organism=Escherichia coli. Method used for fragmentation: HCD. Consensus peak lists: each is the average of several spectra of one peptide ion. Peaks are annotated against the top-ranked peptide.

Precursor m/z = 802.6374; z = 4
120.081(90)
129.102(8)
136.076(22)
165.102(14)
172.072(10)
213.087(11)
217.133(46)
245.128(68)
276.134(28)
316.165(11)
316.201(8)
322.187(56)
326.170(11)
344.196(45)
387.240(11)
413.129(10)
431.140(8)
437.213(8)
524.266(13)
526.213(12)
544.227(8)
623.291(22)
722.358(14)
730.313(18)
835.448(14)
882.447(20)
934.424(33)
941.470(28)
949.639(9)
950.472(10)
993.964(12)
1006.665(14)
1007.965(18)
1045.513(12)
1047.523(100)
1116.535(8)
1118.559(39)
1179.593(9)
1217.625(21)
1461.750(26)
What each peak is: 322.187 -> y2; 437.213 -> y3; 623.291 -> y4; 722.358 -> y5; 835.448 -> y6; 950.472 -> y7; 1047.523 -> y8; 524.266 -> y8²⁺; 1118.559 -> y9; 1217.625 -> y10; 1461.750 -> y12; 245.128 -> b2; 217.133 -> a2; 213.087 -> PD internal; 316.165 -> APF internal; 326.170 -> PDI internal; 344.196 -> PFV internal; 120.081 -> immonium F
Peptide matches:
  MIEADM(ox)HIDAASGGFLAPFVAPDIVWDFR, 0.80
  M(ox)IEADMHIDAASGGFLAPFVAPDIVWDFR, 0.05
  something else, 0.15
Positional isomers that this scan does not fully resolve.